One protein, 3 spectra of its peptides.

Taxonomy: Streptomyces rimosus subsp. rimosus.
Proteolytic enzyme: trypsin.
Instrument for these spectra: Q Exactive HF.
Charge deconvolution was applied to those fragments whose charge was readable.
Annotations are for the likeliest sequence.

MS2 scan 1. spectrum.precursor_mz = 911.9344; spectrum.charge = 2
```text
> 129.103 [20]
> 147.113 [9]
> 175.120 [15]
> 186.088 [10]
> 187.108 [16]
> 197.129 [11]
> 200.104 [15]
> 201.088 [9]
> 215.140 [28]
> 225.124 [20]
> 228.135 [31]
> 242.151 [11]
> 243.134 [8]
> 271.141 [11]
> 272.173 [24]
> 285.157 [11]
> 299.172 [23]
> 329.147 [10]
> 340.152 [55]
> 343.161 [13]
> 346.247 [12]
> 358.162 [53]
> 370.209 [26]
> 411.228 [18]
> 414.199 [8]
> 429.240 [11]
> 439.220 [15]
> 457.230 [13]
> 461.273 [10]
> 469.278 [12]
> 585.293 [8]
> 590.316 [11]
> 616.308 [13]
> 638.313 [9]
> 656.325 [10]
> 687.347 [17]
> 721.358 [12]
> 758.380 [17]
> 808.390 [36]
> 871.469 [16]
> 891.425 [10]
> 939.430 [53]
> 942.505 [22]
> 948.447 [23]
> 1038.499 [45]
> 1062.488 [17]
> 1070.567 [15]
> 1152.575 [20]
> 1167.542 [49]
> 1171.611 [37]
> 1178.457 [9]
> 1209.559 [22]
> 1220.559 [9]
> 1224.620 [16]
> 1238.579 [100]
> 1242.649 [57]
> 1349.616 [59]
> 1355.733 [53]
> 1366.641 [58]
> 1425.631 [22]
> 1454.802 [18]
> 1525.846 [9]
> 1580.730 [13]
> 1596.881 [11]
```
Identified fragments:
147.11 → y1
346.25 → y3
461.27 → y4
590.32 → y5
721.36 → y6
808.39 → y7
939.43 → y8
1038.50 → y9
1167.54 → y10
1238.58 → y11
1366.64 → y12
1580.73 → y14
243.13 → b2
358.16 → b3
457.23 → b4
585.29 → b5
656.33 → b6
129.10 → y1-H2O
1220.56 → y11-H2O
1349.62 → y12-NH3
225.12 → b2-H2O
340.15 → b3-H2O
439.22 → b4-H2O
638.31 → b6-H2O
215.14 → a2
200.10 → internal QA
201.09 → internal AE
228.14 → internal VQ
299.17 → internal VQA
329.15 → internal QAE
343.16 → internal DVQ
414.20 → internal DVQA
Best hit: ELDVQAEVMSMEDAKK 99%

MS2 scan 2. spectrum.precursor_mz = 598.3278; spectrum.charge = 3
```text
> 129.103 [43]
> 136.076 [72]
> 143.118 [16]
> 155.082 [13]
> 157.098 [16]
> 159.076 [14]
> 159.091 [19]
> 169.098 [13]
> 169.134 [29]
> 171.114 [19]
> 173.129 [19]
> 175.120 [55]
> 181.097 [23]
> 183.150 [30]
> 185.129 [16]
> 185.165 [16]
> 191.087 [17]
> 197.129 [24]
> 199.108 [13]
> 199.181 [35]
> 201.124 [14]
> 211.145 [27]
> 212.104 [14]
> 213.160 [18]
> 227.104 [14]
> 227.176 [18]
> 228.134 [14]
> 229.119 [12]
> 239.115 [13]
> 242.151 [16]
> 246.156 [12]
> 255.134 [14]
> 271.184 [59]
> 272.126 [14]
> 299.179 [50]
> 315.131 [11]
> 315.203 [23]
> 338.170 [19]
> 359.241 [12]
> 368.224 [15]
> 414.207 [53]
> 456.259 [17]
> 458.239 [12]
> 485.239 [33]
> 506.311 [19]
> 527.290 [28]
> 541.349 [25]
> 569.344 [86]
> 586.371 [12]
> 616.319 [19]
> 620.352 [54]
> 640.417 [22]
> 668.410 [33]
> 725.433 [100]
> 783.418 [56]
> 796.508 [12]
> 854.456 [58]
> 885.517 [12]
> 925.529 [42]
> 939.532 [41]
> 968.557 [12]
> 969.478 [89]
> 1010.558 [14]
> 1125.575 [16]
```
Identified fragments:
175.12 → y1
246.16 → y2
359.24 → y3
506.31 → y4
620.35 → y5
783.42 → y6
854.46 → y7
969.48 → y8
485.24 → y8 2+
1125.58 → y10
456.26 → b4
569.34 → b5
668.41 → b6
725.43 → b7
939.53 → b9
1010.56 → b10
541.35 → a5
640.42 → a6
129.10 → internal VG-CO
157.10 → internal VG
185.13 → internal AL
185.17 → internal LV-CO
201.12 → internal VE-CO
213.16 → internal LV
229.12 → internal VE
272.13 → internal GVD
136.08 → immonium Y
Best hit: RVEALVGVDAYNFLAR 99%

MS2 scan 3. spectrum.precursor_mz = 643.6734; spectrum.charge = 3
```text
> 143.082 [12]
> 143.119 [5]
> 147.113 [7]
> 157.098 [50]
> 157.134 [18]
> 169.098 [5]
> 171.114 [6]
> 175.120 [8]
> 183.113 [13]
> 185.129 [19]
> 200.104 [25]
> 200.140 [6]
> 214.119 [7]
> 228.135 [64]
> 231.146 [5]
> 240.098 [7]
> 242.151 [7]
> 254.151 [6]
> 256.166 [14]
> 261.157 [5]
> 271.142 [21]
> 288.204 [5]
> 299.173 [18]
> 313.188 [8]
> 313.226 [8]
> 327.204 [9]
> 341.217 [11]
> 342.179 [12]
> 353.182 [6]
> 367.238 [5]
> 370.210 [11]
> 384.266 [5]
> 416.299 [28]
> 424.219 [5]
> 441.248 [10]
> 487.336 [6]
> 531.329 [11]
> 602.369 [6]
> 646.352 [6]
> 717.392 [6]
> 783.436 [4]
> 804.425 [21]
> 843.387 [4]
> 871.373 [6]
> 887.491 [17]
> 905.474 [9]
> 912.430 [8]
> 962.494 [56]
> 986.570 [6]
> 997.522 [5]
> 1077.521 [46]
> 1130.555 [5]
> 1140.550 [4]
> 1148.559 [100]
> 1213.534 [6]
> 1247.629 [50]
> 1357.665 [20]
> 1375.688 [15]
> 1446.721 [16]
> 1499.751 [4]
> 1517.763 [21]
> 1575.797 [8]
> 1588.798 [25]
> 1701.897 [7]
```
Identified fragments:
147.11 → y1
416.30 → y3
531.33 → y4
646.35 → y5
717.39 → y6
804.43 → y7
905.47 → y8
962.49 → y9
1077.52 → y10
1148.56 → y11
1247.63 → y12
1375.69 → y13
1446.72 → y14
1517.76 → y15
1588.80 → y16
1701.90 → y17
157.10 → b2
228.14 → b3
341.22 → b4
1130.56 → y11-H2O
1357.67 → y13-H2O
1499.75 → y15-H2O
200.14 → a3
313.23 → a4
143.08 → internal AA
143.12 → internal VA-CO
157.13 → internal AL-CO
171.11 → internal VA
185.13 → internal AL
200.10 → internal AQ
214.12 → internal AAA
256.17 → internal ALA
271.14 → internal AAQ
299.17 → internal AQV
327.20 → internal ALAA
342.18 → internal AAAQ
370.21 → internal AAQV
Best hit: GVALAAAQVADGTSADDLRK 99%

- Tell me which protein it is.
  Alanine--tRNA ligase (alaS2, A0ABY3ZA84).

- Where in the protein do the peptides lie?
  ELDVQAEVMSMEDAKK (632-647), RVEALVGVDAYNFLAR (703-718), GVALAAAQVADGTSADDLRK (779-798).

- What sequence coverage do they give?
  The coverage comes to 52 of 889 residues, or 6%.